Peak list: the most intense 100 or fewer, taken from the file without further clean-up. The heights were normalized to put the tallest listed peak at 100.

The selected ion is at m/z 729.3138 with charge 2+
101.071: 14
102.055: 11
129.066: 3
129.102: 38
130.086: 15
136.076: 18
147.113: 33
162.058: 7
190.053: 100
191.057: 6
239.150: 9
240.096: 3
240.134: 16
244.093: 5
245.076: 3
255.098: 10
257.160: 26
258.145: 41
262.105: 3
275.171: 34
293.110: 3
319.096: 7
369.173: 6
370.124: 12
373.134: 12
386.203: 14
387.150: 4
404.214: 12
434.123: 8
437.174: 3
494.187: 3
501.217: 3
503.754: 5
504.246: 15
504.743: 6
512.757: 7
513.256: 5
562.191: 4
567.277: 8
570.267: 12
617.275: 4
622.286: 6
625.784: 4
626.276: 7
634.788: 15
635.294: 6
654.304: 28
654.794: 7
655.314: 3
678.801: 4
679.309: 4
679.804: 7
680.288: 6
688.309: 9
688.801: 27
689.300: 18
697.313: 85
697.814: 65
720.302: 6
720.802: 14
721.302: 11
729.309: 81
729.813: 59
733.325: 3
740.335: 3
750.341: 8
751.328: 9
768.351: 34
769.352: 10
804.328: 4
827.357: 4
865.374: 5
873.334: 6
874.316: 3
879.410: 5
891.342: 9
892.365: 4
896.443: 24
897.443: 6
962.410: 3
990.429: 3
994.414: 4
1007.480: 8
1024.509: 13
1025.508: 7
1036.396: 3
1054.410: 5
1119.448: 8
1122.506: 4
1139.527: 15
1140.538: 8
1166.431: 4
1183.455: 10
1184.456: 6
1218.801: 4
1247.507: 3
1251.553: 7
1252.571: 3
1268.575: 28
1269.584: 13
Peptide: [Acetyl]-M[Oxidation]EDQKNSYEQK
Posterior probability: 99%
Other candidates: none
Modified residues: acetylation on the N-terminus and oxidation on M1
Chemical formula: C59H92N16O25S
Backbone bonds with an ion: 10 of 10
Peaks accounted for:
| m/z | ion |
|---|---|
| 101.071 | imm Q |
| 102.055 | imm E |
| 129.102 | y1-H2O |
| 130.086 | y1-NH3 |
| 136.076 | imm Y |
| 147.113 | y1 |
| 162.058 | a1 |
| 190.053 | b1 |
| 191.057 | b1 M+1 |
| 244.093 | int(DQ) |
| 245.076 | int(ED) |
| 255.098 | b2-CH4SO |
| 257.160 | y2-H2O |
| 258.145 | y2-NH3 |
| 275.171 | y2 |
| 293.110 | int(YE) |
| 319.096 | b2 |
| 370.124 | b3-CH4SO |
| 373.134 | int(EDQ) |
| 386.203 | y3-H2O |
| 404.214 | y3 |
| 434.123 | b3 |
| 437.174 | b7-H2O++ |
| 494.187 | int(NSYE) |
| 503.754 | y8-H2O++ |
| 504.246 | y8-NH3++ |
| 512.757 | y8++ |
| 513.256 | y8++ M+1 |
| 562.191 | b4 |
| 567.277 | y4 |
| 570.267 | y9++ |
| 625.784 | y10-H2O++ |
| 626.276 | y10-NH3++ |
| 634.788 | y10++ |
| 635.294 | y10++ M+1 |
| 654.304 | y5 |
| 697.313 | parent-CH4SO++ |
| 697.814 | parent-CH4SO++ M+1 |
| 720.302 | parent-H2O++ |
| 720.802 | parent-NH3++ |
| 721.302 | parent-NH3++ M+1 |
| 729.309 | parent++ |
| 729.813 | parent++ M+1 |
| 750.341 | y6-H2O |
| 751.328 | y6-NH3 |
| 768.351 | y6 |
| 769.352 | y6 M+1 |
| 804.328 | b6 |
| 827.357 | b7-CH4SO |
| 873.334 | b7-H2O |
| 874.316 | b7-NH3 |
| 879.410 | y7-NH3 |
| 891.342 | b7 |
| 896.443 | y7 |
| 897.443 | y7 M+1 |
| 1007.480 | y8-NH3 |
| 1024.509 | y8 |
| 1025.508 | y8 M+1 |
| 1036.396 | b8-H2O |
| 1054.410 | b8 |
| 1122.506 | y9-NH3 |
| 1139.527 | y9 |
| 1140.538 | y9 M+1 |
| 1166.431 | b9-NH3 |
| 1183.455 | b9 |
| 1184.456 | b9 M+1 |
| 1251.553 | y10-NH3 |
| 1268.575 | y10 |
| 1269.584 | y10 M+1 |

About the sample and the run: Taxon: Homo sapiens. Tandem mass spectra were obtained by HCD.